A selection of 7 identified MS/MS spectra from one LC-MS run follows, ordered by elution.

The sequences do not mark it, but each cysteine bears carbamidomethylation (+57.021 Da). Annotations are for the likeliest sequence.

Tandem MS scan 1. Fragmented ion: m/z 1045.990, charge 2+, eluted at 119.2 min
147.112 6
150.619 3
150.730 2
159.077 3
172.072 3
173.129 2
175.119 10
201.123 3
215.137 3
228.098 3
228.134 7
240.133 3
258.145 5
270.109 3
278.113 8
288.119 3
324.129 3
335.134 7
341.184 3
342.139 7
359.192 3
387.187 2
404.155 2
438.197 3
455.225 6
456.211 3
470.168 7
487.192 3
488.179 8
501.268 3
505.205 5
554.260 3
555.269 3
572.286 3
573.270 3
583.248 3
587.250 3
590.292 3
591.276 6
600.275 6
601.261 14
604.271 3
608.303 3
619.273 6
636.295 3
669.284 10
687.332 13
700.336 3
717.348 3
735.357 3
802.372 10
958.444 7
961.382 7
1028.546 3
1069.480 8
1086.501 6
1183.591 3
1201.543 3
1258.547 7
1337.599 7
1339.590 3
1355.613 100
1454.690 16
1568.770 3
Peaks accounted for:
ion	m/z
y12	1355.61
y13	1454.69
y10^2	601.26
y5	687.33
y6	802.37
b2	278.11
y9-NH3	1069.48
y12-H2O	1337.60
b3	335.13
y11	1258.55
y8	958.44
b6-NH3	619.27
y1	147.11
y9	1086.50
b5-H2O	505.21
int(PGD)	270.11
b6	636.30
int(TI)	215.14
int(GSTI)	359.19
b7	735.36
int(NG)	172.07
b7-H2O	717.35
a6	608.30
y10	1201.54
b4-H2O	404.16
Top candidate: YNGSTIVPGDQGVDYETFK with an M+1 precursor
Probability correct: 99%
Cleavages seen: 11 of 18; Neutral mass: 2089.965 Da (M+1 peak)

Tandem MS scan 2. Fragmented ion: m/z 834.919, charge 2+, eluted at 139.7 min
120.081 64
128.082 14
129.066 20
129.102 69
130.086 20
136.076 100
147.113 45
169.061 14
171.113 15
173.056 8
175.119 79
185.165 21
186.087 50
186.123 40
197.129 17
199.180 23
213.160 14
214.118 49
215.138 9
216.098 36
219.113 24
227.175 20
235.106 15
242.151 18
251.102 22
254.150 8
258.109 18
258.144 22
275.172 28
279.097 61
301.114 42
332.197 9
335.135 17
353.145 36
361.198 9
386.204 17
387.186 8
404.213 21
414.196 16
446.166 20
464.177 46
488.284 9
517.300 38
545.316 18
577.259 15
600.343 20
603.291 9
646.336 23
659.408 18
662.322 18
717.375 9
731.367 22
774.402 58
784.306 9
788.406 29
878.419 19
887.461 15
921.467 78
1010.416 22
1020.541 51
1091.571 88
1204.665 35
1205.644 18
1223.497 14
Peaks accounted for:
ion	m/z
Imm-Y	136.08
y10	1091.57
y8	921.47
y1-H2O	129.10
Imm-F	120.08
b2	279.10
y7	774.40
y9	1020.54
int(GQ)	186.09
b4	464.18
y1	147.11
int(DGQ)	301.11
y4	517.30
y11	1204.67
y5	646.34
a2	251.10
y2-H2O	258.14
y3	404.21
int(GA)	129.07
b4-H2O	446.17
y1-NH3	130.09
int(QE)	258.11
int(QI)	242.15
y3-H2O	386.20
int(DGQI)	414.20
int(AV)	171.11
b5	577.26
y6	717.38
y3-NH3	387.19
int(DG)	173.06
Top candidate: YDGQIAVFGAELQEK with an M+1 precursor
Probability correct: 99%
Cleavages seen: 11 of 14; Neutral mass: 1667.823 Da (M+1 peak)

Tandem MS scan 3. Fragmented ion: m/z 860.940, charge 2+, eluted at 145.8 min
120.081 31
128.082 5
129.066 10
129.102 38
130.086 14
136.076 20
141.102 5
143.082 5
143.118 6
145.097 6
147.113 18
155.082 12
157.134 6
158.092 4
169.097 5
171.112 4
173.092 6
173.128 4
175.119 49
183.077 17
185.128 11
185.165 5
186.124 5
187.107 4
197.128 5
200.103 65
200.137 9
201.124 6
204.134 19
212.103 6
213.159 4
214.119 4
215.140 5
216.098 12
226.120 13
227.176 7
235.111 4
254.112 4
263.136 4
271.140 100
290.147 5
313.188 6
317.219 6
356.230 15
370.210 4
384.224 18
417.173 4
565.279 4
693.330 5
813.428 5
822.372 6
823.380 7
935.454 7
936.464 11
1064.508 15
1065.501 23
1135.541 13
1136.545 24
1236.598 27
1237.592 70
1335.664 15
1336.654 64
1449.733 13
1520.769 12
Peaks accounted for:
ion	m/z
b3	271.14
y10 iso1	1237.59
b2	200.10
y1	175.12
Imm-F	120.08
y10	1236.60
y9 iso1	1136.55
b4	384.22
b2-NH3	183.08
y11	1335.66
y8	1064.51
a4	356.23
y9	1135.54
int(TA-H2O)	155.08
int(AI)	185.13
y7 iso1	936.46
y6 iso1	823.38
y7	935.45
int(AI-CO)	157.13
int(QAI)	313.19
int(TA)	173.09
int(TA-CO)	145.10
y6	822.37
int(VT)	201.12
y2	290.15
int(IV-CO)	185.17
y5	693.33
y1-NH3	158.09
y4	565.28
int(VT-CO)	173.13
int(IV)	213.16
b3-NH3	254.11
Top candidate: AQAIVTAELEQFQDR with an M+2 precursor
Probability correct: 99%
Cleavages seen: 12 of 14; Neutral mass: 1719.865 Da (M+2 peak)

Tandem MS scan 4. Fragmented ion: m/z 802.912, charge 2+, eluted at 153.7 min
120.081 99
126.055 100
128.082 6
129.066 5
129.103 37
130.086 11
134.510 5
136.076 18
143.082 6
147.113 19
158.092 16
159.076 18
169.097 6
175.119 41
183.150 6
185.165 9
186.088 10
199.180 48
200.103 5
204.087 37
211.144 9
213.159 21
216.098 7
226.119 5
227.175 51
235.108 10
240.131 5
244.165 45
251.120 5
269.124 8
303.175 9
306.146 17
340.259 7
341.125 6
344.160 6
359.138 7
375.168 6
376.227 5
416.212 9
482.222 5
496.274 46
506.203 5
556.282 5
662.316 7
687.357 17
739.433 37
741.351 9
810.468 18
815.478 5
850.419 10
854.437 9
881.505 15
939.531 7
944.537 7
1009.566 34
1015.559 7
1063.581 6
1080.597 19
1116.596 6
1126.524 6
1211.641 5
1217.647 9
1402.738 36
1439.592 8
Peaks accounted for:
ion	m/z
Imm-F	120.08
int(PLLGD)	496.27
y2	244.17
y1-H2O	129.10
y7	739.43
y11	1009.57
y1	147.11
y12	1080.60
b2	159.08
y8	810.47
b3	306.15
y9	881.51
y1-NH3	130.09
y4	416.21
b4-H2O	375.17
y12-NH3	1063.58
y13	1211.64
int(AGA)	200.10
b5-H2O	506.20
Top candidate: SAFSMAGAAAPLLGDPK with an M+1 precursor
Probability correct: 99%
Cleavages seen: 11 of 16; Neutral mass: 1603.809 Da (M+1 peak)

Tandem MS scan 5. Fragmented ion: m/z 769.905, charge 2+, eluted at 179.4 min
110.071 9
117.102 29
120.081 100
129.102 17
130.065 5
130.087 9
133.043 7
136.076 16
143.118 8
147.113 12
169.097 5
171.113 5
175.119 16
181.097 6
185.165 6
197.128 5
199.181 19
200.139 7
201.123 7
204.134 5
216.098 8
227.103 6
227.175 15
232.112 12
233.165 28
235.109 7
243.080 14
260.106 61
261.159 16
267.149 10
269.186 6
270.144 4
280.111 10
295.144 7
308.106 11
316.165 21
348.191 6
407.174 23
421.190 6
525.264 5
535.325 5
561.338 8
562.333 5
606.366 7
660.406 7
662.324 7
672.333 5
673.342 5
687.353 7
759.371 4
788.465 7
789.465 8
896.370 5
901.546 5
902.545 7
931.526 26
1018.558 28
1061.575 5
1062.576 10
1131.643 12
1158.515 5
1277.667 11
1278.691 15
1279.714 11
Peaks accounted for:
ion	m/z
Imm-F	120.08
b2	260.11
y9	1018.56
y8	931.53
b3	407.17
y1-H2O	129.10
a2	232.11
y1	147.11
y10	1131.64
y1-NH3	130.09
y5	606.37
Imm-C(cam)	133.04
int(CFI)	421.19
int(FIS)	348.19
int(PEVAQ)	525.26
int(PEVAQF) iso1	673.34
int(PEVAQF)	672.33
y4	535.33
Top candidate: VCFISPEVAQFIK with an M+1 precursor
Probability correct: 99%
Cleavages seen: 7 of 12; Neutral mass: 1537.795 Da (M+1 peak)

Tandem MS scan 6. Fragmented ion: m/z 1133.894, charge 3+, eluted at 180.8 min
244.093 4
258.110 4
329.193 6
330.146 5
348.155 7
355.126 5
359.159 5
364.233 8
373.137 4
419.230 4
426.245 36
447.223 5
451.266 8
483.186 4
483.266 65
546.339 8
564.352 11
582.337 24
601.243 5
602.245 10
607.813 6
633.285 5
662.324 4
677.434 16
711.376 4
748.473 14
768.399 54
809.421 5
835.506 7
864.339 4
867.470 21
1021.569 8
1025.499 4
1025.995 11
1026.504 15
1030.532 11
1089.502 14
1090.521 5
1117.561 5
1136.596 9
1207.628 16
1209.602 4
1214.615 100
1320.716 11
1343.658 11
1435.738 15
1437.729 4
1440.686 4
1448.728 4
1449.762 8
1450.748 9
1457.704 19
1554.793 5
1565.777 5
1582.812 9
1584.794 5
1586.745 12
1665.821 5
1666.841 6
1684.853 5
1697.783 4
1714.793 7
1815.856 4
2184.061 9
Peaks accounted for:
ion	m/z
y12	1214.62
y5	483.27
y8	768.40
y4	426.25
y6	582.34
y9	867.47
y14	1457.70
b12	1207.63
b6	677.43
b14	1435.74
b7	748.47
y15	1586.75
b13	1320.72
y13	1343.66
y10	1030.53
b5	564.35
b20	2184.06
b11	1136.60
b15	1582.81
b10	1021.57
b5-H2O	546.34
b4	451.27
b3	364.23
int(PSY)	348.16
b8	835.51
y16	1714.79
y3	329.19
y12^2	607.81
y11	1117.56
int(ALDF)	447.22
int(PSY-H2O)	330.15
int(PSYVGE)	633.29
int(TQE)	359.16
int(ENE-H2O)	355.13
int(ENE)	373.14
int(EN)	244.09
y17	1815.86
y7	711.38
y14-NH3	1440.69
y16-NH3	1697.78
int(QE)	258.11
Top candidate: ILHSLLASGEDALDFTQENEPSYVGEVGPPGR with an M+2 precursor
Probability correct: 99%
Cleavages seen: 26 of 31; Neutral mass: 3398.660 Da (M+2 peak)

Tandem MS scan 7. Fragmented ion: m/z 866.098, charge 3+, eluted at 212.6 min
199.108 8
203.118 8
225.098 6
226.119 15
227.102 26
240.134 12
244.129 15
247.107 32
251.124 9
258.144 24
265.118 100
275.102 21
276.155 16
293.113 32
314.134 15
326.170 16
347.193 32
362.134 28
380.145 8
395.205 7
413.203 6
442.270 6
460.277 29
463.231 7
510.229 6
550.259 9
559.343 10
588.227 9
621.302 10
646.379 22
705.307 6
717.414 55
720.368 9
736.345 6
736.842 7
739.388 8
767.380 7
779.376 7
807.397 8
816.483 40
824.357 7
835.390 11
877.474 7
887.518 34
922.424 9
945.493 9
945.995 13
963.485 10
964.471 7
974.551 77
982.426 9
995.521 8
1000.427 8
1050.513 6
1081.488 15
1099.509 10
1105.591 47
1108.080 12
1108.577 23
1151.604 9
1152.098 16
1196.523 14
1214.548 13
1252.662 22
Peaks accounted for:
ion	m/z
a2	265.12
y10	974.55
y7	717.41
y11	1105.59
y8	816.48
y9	887.52
b2	293.11
y3	347.19
y4	460.28
b3-H2O	362.13
int(PE)	227.10
y2-H2O	258.14
y21^2 iso1	1108.58
y12	1252.66
y6	646.38
b2-H2O	275.10
int(PEV)	326.17
y2	276.16
int(DK)	244.13
b10-H2O	1081.49
int(SPE)	314.13
b11-H2O	1196.52
y18^2 iso1	946.00
y21^2	1108.08
y5	559.34
b10	1099.51
int(PEVHSA)	621.30
b10^2	550.26
b9-H2O	982.43
y18^2	945.49
b5-H2O	588.23
b3	380.15
y14-H2O^2	739.39
b9	1000.43
int(PE-CO)	199.11
int(PEVH)	463.23
b7-H2O	824.36
b13-NH3^2	736.84
int(VHSA)	395.21
b13-H2O^2	736.35
b6	705.31
int(SPEV)	413.20
int(HS)	225.10
y4-H2O	442.27
Top candidate: EYSPEVHSAVDKFMSAVASVLAEK with an M+2 precursor
Probability correct: 99%
Cleavages seen: 16 of 23; Neutral mass: 2595.272 Da (M+2 peak)

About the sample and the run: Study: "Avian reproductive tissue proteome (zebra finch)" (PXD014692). The sample was sourced from Taeniopygia guttata. The study characterises the germline-restricted chromosome (GRC) of the zebra finch and tests whether GRC-linked gene paralogs are translated. Testes from seven males and ovaries from two females were analysed by gel-fractionated shotgun proteomics, searching for peptides specific to GRC-linked versus autosomal paralogs. Recorded for this sample: run type: fraction series; extract: RIPA buffer protein extract, SDS-PAGE in-gel tryptic digest. Proteolytic enzyme: trypsin. Which instrument and fragmentation? Q Exactive and HCD.